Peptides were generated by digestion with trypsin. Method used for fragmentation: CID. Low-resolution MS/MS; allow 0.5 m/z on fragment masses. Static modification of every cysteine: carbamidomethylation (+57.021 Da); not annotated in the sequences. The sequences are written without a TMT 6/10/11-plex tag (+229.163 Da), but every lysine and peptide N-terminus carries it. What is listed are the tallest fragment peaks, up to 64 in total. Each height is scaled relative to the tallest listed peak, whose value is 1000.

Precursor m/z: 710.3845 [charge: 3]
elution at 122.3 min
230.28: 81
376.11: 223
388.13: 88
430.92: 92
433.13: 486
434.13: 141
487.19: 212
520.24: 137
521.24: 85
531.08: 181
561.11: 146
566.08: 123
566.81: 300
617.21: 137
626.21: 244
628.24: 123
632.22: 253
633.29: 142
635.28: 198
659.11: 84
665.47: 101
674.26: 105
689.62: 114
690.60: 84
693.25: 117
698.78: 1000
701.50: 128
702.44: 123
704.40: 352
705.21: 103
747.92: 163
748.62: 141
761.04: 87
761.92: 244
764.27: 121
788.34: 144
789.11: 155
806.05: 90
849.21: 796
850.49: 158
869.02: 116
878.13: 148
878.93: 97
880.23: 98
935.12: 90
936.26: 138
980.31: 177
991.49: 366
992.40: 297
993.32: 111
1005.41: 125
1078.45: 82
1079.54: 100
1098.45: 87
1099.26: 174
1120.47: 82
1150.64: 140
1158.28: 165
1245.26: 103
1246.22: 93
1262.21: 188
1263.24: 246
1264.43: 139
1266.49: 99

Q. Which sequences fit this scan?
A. GLYLTTISATDEDSGK
Reliability: confident

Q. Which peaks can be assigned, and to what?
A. 376.11 y1, 433.13 y2, 520.24 y3, 635.28 y4, 764.27 y5, 980.31 y7, 991.49 b7, 1078.45 b8, 747.92 b12^2, 849.21 b14^2, 674.26 b11-H2O^2, 626.21 y10^2 or b10^2, 704.40 p-H2O^3, 434.13 y2 iso1

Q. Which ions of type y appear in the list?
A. y1, y2, y3, y4, y5 and y7.

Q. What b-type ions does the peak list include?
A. b7, b8, b12 and b14.